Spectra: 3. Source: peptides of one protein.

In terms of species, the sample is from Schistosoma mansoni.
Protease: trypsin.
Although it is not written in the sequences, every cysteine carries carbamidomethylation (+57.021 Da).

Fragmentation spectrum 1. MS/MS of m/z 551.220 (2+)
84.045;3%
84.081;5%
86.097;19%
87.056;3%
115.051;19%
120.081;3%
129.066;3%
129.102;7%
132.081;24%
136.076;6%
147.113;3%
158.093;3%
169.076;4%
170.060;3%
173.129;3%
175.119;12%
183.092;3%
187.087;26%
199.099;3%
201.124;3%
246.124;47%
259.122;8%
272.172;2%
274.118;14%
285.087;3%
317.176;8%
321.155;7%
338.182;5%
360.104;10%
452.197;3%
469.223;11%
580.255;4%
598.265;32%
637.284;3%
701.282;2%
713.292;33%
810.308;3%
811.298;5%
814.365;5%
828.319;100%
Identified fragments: 175.119 -> y1 +R, 338.182 -> y2 +Y, 469.223 -> y3 +M, 598.265 -> y4 +E, 713.292 -> y5 +D, 828.319 -> y6 +D, 274.118 -> b2 +SW, 158.093 -> y1-NH3, 321.155 -> y2-NH3, 452.197 -> y3-NH3, 580.255 -> y4-H2O, 810.308 -> y6-H2O, 811.298 -> y6-NH3, 246.124 -> a2, 360.104 -> DDE internal, 84.045 -> Imm-E-H2O, 136.076 -> Imm-Y
ID: SWDDEMYR
Estimated probability: 0.99
Other candidates: none close

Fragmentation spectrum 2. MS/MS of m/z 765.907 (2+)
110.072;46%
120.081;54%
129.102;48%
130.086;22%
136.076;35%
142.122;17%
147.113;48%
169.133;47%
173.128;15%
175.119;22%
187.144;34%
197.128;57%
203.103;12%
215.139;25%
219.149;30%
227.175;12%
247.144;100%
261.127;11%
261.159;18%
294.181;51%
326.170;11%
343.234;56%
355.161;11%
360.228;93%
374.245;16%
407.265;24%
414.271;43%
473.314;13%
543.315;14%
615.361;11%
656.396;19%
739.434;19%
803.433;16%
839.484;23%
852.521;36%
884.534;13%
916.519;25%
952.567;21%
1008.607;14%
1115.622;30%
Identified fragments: 147.113 -> y1 +K, 343.234 -> y3 +PV, 414.271 -> y4 +A, 543.315 -> y5 +E, 656.396 -> y6 +L, 803.433 -> y7 +M[+15.9949], 916.519 -> y8 +L, 215.139 -> b2 +LT, 129.102 -> y1-H2O, 130.086 -> y1-NH3, 739.434 -> y7-CH4SO, 852.521 -> y8-CH4SO, 1008.607 -> y10-CH4SO, 197.128 -> b2-H2O, 326.170 -> b3-H2O, 187.144 -> a2
ID: LTEDGVLM[+15.9949]LEAPVK
Estimated probability: 0.99
Other candidates: none close

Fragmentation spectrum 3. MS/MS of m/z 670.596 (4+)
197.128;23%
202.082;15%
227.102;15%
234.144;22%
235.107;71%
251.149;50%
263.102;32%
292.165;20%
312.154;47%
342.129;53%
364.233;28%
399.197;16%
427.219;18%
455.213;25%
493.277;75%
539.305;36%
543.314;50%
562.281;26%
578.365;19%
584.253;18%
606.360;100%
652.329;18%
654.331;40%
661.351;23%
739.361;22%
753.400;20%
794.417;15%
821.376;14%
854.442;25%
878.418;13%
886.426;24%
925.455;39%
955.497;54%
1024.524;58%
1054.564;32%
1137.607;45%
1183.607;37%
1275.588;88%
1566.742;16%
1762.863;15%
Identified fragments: 234.144 -> y2 +SK, 562.281 -> y5 +NVD, 661.351 -> y6 +V, 821.376 -> y7 +C, 1275.588 -> y11, 1566.742 -> y13 +YK, 1762.863 -> y15 +PV, 251.149 -> b2 +LH, 364.233 -> b3 +L, 493.277 -> b4 +E, 606.360 -> b5 +I, 578.365 -> a5, 312.154 -> PVD internal, 342.129 -> PED internal, 455.213 -> PEDL internal
ID: LHLEIPVDPVYKPEDLCVNVDSK
Estimated probability: 0.99
Other candidates: none close
Probably co-isolated: NDPPKEAESFMAQVIVMNHPGEIK, 4+, precursor 671.08. Ions: 543.314 -> y5, 794.417 -> y7, 925.455 -> y8, 1024.524 -> y9, 1137.607 -> y10

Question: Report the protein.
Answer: Major egg antigen (A0A5K4F2D7).

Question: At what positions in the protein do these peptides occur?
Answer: SWDDEMYR (69-76), LTEDGVLMLEAPVK (207-220), LHLEIPVDPVYKPEDLCVNVDSK (274-296).

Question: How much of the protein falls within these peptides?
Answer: 45 out of 364 residues (12%).